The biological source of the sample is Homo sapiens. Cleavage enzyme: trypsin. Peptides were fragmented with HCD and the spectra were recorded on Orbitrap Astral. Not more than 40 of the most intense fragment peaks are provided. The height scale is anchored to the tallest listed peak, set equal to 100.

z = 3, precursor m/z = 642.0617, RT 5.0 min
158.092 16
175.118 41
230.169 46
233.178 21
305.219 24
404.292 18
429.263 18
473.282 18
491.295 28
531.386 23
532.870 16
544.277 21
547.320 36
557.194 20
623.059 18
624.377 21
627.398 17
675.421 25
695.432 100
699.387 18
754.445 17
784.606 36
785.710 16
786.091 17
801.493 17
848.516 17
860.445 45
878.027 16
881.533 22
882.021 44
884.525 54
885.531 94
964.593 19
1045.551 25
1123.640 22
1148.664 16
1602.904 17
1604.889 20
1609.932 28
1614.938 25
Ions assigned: 175.118 = y1 +R, 547.320 = y5, 860.445 = y8 +PSE, 531.386 = b2 +(+304.21)-LI, 532.870 = b4 2+ +TK(+304.21), 158.092 = y1-NH3
Rank 1: (+304.21)-LITK(+304.21)PSEGTTLR
Assignment confidence: 0.90
PTMs: a TMTpro tag on the N-terminus and a TMTpro tag on K4
Chemical formula: C73[13C]14H152N18[15N]4O25
Monoisotopic mass: 1923.1650 Da
Protein's organism: Homo sapiens
Measured neutral mass: 1923.163 Da
Order not shown by the fragments: L1-I2, T3-K4, P5-E7, G8-L11